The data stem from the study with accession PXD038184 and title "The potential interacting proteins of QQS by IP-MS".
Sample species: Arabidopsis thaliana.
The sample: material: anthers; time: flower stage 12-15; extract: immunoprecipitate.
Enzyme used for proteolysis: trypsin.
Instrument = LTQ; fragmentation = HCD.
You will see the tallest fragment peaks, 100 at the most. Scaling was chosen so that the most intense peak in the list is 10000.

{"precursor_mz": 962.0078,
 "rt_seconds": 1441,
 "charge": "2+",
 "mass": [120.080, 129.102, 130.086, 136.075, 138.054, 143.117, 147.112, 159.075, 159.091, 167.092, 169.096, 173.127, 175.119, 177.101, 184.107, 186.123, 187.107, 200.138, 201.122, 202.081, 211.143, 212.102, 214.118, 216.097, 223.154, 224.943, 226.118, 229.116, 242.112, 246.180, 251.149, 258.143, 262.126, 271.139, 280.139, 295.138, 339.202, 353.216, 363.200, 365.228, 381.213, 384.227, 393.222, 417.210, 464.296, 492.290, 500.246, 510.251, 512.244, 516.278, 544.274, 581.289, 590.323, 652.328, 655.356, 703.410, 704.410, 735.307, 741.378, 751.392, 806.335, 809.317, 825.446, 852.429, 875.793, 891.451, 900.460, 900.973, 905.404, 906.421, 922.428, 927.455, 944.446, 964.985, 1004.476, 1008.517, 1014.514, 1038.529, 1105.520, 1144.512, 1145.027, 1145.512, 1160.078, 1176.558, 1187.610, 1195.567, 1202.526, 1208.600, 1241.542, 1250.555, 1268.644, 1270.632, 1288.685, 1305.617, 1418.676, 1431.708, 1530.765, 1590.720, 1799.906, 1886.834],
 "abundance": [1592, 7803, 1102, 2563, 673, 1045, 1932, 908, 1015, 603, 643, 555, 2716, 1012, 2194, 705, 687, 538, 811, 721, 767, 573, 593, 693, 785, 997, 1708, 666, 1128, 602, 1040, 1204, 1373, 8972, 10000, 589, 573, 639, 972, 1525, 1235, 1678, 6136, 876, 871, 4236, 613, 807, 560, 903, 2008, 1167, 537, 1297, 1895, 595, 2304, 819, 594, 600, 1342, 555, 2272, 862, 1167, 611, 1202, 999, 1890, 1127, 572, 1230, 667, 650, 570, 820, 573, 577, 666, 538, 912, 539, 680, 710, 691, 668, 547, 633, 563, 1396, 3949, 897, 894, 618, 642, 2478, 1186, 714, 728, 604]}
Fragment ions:
y1	147.112
y4	510.251
y5	581.289
y6	652.328
y7	751.392
y12	1268.644
y13	1431.708
y14	1530.765
b3	280.139
b4	393.222
b5	492.290
b6	655.356
y1-H2O	129.102
y1-NH3	130.086
b3-H2O	262.126
a4	365.228
a5	464.296
int. GVT	258.143
int. PYGV	417.210
imm(F)	120.080
imm(Y)	136.075
Peptide matches:
* AAHIVYPYGVTVAAFTDK: 0.99
Calculated mass: 1921.9938 Da | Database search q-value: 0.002